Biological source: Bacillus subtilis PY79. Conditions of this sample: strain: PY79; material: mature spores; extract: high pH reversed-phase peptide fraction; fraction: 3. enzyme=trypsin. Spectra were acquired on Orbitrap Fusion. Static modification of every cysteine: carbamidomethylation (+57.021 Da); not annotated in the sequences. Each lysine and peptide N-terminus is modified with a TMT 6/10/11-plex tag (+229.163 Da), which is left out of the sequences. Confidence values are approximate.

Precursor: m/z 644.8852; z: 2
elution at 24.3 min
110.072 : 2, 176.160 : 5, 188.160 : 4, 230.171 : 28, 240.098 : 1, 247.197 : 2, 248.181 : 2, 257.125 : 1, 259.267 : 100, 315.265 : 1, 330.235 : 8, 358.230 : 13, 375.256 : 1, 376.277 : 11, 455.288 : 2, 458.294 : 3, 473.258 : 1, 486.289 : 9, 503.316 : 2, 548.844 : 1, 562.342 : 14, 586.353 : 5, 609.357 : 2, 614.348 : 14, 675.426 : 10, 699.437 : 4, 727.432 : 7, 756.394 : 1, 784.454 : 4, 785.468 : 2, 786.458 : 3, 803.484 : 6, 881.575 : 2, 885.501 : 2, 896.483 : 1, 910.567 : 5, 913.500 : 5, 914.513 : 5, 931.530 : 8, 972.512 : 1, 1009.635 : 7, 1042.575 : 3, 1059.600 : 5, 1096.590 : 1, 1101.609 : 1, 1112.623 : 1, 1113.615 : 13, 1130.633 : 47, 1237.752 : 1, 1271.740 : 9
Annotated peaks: y1+ +K 376.277, y3+ +GE 562.342, y4+ +L 675.426, y5+ +Q 803.484, b1+ +Q 358.230, b2+ +Q 486.289, b3+ +Q 614.348, b4+ +L 727.432, b5+ +G 784.454, b6+ +E 913.500, y5-H2O+ 785.468, y5-NH3+ 786.458, y6-NH3+ 914.513, a1+ 330.235, a2+ 458.294, a3+ 586.353, a4+ 699.437, a6+ 885.501, intact tag 230.171
Plausible peptides:
- QQQLGEK	0.99
Theoretical neutral mass: 1287.7552 Da | Explained intensity: 39% | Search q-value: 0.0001 | Protein: Cytidylate kinase (cmk, P38493) | Protein positions: 116-122 | Protein's organism: Bacillus subtilis | Neutral mass: 1287.756 Da | Order taken from the database: none